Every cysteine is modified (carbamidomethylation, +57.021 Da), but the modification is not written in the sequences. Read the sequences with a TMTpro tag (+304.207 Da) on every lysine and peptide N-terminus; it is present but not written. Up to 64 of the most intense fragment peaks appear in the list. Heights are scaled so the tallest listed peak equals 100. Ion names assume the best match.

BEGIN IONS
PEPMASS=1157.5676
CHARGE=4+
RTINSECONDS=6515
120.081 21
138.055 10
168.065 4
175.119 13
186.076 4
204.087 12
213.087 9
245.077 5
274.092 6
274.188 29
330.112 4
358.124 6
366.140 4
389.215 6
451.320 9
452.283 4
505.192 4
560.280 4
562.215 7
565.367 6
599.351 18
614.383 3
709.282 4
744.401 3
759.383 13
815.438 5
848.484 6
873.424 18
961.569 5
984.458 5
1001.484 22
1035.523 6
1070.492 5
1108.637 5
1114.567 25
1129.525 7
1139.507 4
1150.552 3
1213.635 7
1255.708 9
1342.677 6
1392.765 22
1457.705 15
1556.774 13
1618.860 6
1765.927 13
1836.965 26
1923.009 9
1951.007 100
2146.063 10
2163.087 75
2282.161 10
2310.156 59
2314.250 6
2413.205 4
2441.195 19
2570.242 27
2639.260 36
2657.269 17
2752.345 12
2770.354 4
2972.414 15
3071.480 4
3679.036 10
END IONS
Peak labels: immonium F (120.081), y1 (175.119), int. PD (213.087), int. DE (245.077), y2 (274.188), y3 (389.215), b1 (452.283), b2 (565.367), y5 (599.351), y6 (759.383), b5 (848.484), y7 (873.424), b6 (961.569), y8-17 (984.458), y8 (1001.484), b7 (1108.637), y9 (1114.567), y20-18^2+ (1150.552), y10 (1213.635), b8 (1255.708), y11 (1342.677), b9 (1392.765), y12 (1457.705), y13 (1556.774), b11 (1618.860), b12 (1765.927), b13 (1836.965), a14 (1923.009), b14 (1951.007), b16-17 (2146.063), b16 (2163.087), a17 (2282.161), b17 (2310.156), a18 (2413.205), b18 (2441.195), b19 (2570.242), b20-18 (2639.260), b20 (2657.269), b21-18 (2752.345), b21 (2770.354), b23 (2972.414), b24 (3071.480)
Suggested sequence: FLGPEIFFHPEFANPDFMESISDVVDEVIQNCPIDVR [near certain, 99%]
Calculated monoisotopic mass: 4626.2412 Da | Precursor error: +0.0 ppm | Share of listed intensity explained: 85% | Bond coverage: 30 of 36 | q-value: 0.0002 | Stretches of unproven order: G3-E5, P10-E11, P15-D16, S22-D23, P33-I34

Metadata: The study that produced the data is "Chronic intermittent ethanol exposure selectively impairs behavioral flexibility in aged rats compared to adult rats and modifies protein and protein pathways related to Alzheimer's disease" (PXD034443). The biological source of the sample is Rattus norvegicus. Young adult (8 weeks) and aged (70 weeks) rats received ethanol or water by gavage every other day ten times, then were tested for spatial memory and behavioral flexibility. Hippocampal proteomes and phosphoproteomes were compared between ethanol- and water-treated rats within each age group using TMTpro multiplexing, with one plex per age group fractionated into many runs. Sample conditions: material: hippocampus; time: young adult (8 weeks old at start); tmt mix: ethanol gavage and water gavage rats; fraction: 6. Cleavage enzyme: trypsin. The instrument used was Q Exactive HF.